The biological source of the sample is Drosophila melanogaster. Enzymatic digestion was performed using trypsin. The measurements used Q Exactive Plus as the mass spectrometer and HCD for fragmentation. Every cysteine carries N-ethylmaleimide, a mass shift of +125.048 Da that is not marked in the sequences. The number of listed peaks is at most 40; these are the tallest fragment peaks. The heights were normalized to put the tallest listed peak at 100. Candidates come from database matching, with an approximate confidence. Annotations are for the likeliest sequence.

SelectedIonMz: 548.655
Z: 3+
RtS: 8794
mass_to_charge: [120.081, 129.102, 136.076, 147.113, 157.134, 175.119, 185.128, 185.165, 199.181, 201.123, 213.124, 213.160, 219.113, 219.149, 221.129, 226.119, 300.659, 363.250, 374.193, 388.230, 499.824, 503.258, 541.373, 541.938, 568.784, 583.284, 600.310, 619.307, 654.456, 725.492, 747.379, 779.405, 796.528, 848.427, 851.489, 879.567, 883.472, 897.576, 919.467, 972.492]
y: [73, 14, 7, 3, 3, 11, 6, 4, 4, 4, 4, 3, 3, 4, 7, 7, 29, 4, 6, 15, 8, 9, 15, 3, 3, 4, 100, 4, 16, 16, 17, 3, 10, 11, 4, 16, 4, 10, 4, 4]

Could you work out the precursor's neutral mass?
Applying (m/z − 1.00728) × 3 yields 1642.943 Da.

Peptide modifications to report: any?
Negative.

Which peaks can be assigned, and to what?
imm. F (120.081); int. IA-CO (157.134); y1 (175.119); int. IA (185.128); int. LV-CO (185.165); int. VT (201.123); int. LV (213.160); y5²⁺ (300.659); b7²⁺ (363.250); y6²⁺ (374.193); y3 (388.230); y4 (503.258); b5 (541.373); y5-NH3 (583.284); y5 (600.310); b6 (654.456); b7 (725.492); y6 (747.379); b8 (796.528); y7 (848.427); b9-H2O (879.567); b9 (897.576); y8 (919.467); y9-H2O (972.492)

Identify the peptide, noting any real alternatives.
KLVTVIAATFPDNVR
Confidence: 99%

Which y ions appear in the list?
y1, y3, y4, y5, y6, y7 and y8.

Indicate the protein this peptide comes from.
Symplekin (Sym, Q8MSU4), residues 574 to 588.

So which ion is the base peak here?
The peak at m/z 600.310 belongs to y5, i.e. the last 5 residues (PDNVR), charge 1+.